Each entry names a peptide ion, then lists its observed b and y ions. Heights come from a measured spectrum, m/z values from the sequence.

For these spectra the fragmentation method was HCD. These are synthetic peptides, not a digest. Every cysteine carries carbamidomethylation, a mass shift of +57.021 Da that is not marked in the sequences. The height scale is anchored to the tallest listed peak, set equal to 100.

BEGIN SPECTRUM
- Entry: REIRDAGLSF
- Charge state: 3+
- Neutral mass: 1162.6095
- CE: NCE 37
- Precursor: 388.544
MZ,Abund,ion
166.086,100,y1
253.118,18,y2
278.172,8,b4++
286.151,8,b2
335.685,53,b5++
371.204,11,b6++
399.235,13,b3
399.714,75,b7++
456.257,12,b8++
499.773,3,b9++
555.336,1,b4
741.400,1,b6
798.422,6,b7
911.506,2,b8
END SPECTRUM

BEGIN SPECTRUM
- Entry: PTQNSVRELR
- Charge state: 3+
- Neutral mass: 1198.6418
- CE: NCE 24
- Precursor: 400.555
MZ,Abund,ion
175.119,2,y1
199.108,4,b2
288.203,7,y2
380.227,1,y6++
437.249,6,y7++
456.730,2,b8++
501.278,40,y8++
551.802,100,y9++
END SPECTRUM

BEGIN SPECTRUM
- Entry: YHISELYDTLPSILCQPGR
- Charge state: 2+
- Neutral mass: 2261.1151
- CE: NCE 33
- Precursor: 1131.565
MZ,Abund,ion
175.119,3,y1
301.130,100,b2
329.193,18,y3
414.214,55,b3
457.252,5,y4
501.246,7,b4
617.282,8,y5
630.288,21,b5
730.366,10,y6
743.372,22,b6
843.451,2,y7
906.436,10,b7
930.483,3,y8
1021.463,8,b8
1027.535,80,y9
1050.033,3,y18++
1122.510,10,b9
1140.619,13,y10
1235.594,8,b10
1241.667,29,y11
1356.694,23,y12
1519.757,22,y13
1632.841,8,y14
1848.916,6,y16
1962.000,2,y17
END SPECTRUM

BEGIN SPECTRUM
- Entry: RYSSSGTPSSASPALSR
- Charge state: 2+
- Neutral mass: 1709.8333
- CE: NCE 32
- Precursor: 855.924
MZ,Abund,ion
175.119,74,y1
262.151,13,y2
320.172,10,b2
486.759,12,y10++
543.325,25,y5
581.268,15,b5
584.765,11,b12++
630.357,12,y6
725.352,11,b15++
739.337,59,b7
875.458,15,y9
923.422,13,b9
972.511,81,y10
1010.454,12,b10
1081.491,22,b11
1130.580,21,y12
1168.523,100,b12
1217.612,21,y13
1304.644,14,y14
1336.613,35,b14
1391.676,33,y15
1449.697,18,b15
1536.729,31,b16
1554.740,53,y16
END SPECTRUM

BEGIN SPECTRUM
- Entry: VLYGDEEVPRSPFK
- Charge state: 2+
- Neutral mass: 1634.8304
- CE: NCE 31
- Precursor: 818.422
MZ,Abund,ion
147.113,14,y1
213.160,45,b2
376.223,3,b3
391.234,7,y3
433.245,2,b4
478.266,5,y4
544.790,8,y9++
548.271,2,b5
602.304,6,y10++
630.815,13,y11++
634.367,3,y5
677.314,3,b6
712.346,82,y12++
731.420,100,y6
768.888,25,y13++
806.357,9,b7
830.488,22,y7
905.425,3,b8
959.531,20,y8
1088.573,20,y9
1203.600,15,y10
1245.611,4,b11
1260.622,46,y11
1423.685,41,y12
1489.732,3,b13
END SPECTRUM

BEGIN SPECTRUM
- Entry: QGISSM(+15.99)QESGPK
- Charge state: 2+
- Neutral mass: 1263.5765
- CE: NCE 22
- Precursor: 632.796
MZ,Abund,ion
147.113,2,y1
186.087,24,b2
244.166,15,y2
299.171,89,b3
301.187,27,y3
386.203,12,b4
388.219,35,y4
396.681,5,y7++
440.197,16,y8++
473.235,2,b5
483.713,100,y9++
517.262,20,y5
540.255,31,y10++
568.766,10,y11++
620.271,5,b6
645.320,34,y6
792.356,30,y7
877.372,4,b8
879.388,45,y8
964.404,2,b9
966.420,81,y9
1021.425,2,b10
1079.504,8,y10
1136.525,5,y11
END SPECTRUM

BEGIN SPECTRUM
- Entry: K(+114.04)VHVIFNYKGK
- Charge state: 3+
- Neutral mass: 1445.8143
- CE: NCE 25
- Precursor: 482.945
MZ,Abund,ion
147.113,4,y1
204.134,17,y2
240.140,11,b3++
248.150,2,y4++
289.674,7,b4++
305.171,7,y5++
342.214,9,b2
346.216,32,b5++
378.706,26,y6++
419.750,13,b6++
435.248,18,y7++
476.772,7,b7++
479.272,37,b3
484.782,10,y8++
495.293,25,y4
553.311,62,y9++
578.341,44,b4
602.846,12,y10++
609.336,62,y5
622.351,3,b9++
691.425,26,b5
756.404,100,y6
838.493,7,b6
869.488,36,y7
952.536,7,b7
968.556,11,y8
1115.600,5,b8
END SPECTRUM

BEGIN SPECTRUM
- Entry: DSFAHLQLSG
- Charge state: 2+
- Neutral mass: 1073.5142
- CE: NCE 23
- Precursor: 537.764
MZ,Abund,ion
163.071,100,y2
203.066,12,b2
276.155,23,y3
350.135,2,b3
400.190,22,b7++
404.214,3,y4
436.735,4,y8++
456.732,39,b8++
480.251,1,y9++
500.248,57,b9++
558.231,6,b5
654.357,2,y6
671.315,10,b6
725.394,8,y7
799.373,70,b7
872.462,9,y8
912.457,85,b8
END SPECTRUM

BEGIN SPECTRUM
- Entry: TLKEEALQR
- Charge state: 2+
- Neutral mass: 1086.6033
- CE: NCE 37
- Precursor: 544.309
MZ,Abund,ion
175.119,22,y1
215.139,7,b2
303.178,32,y2
343.234,1,b3
416.262,9,y3
437.243,37,y7++
472.277,5,b4
487.299,30,y4
493.785,4,y8++
616.341,50,y5
745.384,100,y6
873.479,59,y7
986.563,2,y8
END SPECTRUM

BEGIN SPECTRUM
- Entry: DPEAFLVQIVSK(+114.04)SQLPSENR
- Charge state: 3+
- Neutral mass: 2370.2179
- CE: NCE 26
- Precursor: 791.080
MZ,Abund,ion
175.119,2,y1
213.087,13,b2
289.162,5,y2
301.648,5,y5++
342.130,30,b3
358.190,2,y6++
413.167,33,b4
418.204,2,y3
505.237,4,y4
560.235,23,b5
586.805,6,y9++
602.289,100,y5
630.321,14,y10++
673.319,24,b6
679.855,9,y11++
715.373,27,y6
721.388,2,b12++
736.397,10,y12++
772.388,20,b7
800.426,15,y13++
828.933,3,b14++
843.432,12,y7
849.960,23,y14++
885.475,7,b15++
900.446,9,b8
906.502,24,y15++
930.464,26,y8
980.037,33,y16++
1013.530,13,b9
1015.555,18,y17++
1080.076,6,y18++
1112.599,9,b10
1172.602,5,y9
1199.631,2,b11
1259.634,18,y10
1358.702,10,y11
1471.786,2,y12
1599.845,1,y13
END SPECTRUM

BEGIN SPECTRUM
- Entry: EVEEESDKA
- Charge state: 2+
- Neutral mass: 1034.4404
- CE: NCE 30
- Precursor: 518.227
MZ,Abund,ion
218.150,29,y2
229.118,29,b2
275.129,2,y5++
333.177,21,y3
358.161,4,b3
404.172,5,y7++
420.209,65,y4
453.706,3,y8++
549.251,65,y5
678.294,60,y6
807.337,100,y7
906.405,4,y8
END SPECTRUM

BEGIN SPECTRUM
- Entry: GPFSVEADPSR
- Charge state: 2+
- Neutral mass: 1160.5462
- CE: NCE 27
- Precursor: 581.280
MZ,Abund,ion
155.081,36,b2
175.119,3,y1
262.151,2,y2
302.150,24,b3
359.204,60,y3
387.193,1,y7++
389.182,17,b4
474.231,17,y4
488.250,10,b5
504.243,3,y9++
545.268,34,y5
552.770,10,y10++
617.293,5,b6
674.310,100,y6
688.330,3,b7
773.379,45,y7
803.357,10,b8
860.411,68,y8
1007.479,30,y9
END SPECTRUM

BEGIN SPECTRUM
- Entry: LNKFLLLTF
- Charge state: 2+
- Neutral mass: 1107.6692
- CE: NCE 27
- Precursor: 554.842
MZ,Abund,ion
166.086,51,y1
228.134,9,b2
267.134,100,y2
356.229,5,b3
365.237,2,b6++
380.218,8,y3
421.779,3,b7++
472.302,8,b8++
493.302,5,y4
503.298,7,b4
616.382,23,b5
729.466,47,b6
842.550,49,b7
881.549,15,y7
943.598,16,b8
995.592,9,y8
END SPECTRUM